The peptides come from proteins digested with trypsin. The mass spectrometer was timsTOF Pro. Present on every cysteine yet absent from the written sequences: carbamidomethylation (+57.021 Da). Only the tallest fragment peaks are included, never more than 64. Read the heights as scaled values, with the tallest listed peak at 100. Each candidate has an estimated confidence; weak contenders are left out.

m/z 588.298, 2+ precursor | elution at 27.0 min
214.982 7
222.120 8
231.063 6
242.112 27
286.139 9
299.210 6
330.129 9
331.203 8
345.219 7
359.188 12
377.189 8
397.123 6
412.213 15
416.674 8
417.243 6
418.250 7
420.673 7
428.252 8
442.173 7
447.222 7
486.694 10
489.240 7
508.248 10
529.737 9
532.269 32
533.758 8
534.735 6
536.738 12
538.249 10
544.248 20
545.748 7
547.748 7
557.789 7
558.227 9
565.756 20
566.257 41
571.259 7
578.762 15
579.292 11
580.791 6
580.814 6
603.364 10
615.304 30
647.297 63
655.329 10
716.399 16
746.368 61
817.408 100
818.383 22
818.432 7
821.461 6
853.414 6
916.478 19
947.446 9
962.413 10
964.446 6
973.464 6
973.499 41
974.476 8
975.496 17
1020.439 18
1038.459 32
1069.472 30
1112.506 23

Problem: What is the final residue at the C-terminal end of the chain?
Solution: It is arginine (R).

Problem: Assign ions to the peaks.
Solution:
817.408: y7
647.297: y5
746.368: y6
973.499: y9
532.269: y4
242.112: b3-H2O
916.478: y8
412.213: b5-H2O
359.188: b4
579.292: p-H2O++
286.139: int(AVD)
330.129: int(VDD)
417.243: y3

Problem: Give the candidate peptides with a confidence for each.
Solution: TTGVAVDDLER
Est. probability: 0.99
Runners-up: none found

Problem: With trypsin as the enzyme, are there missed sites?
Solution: No missed cleavages.

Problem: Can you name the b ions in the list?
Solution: b4.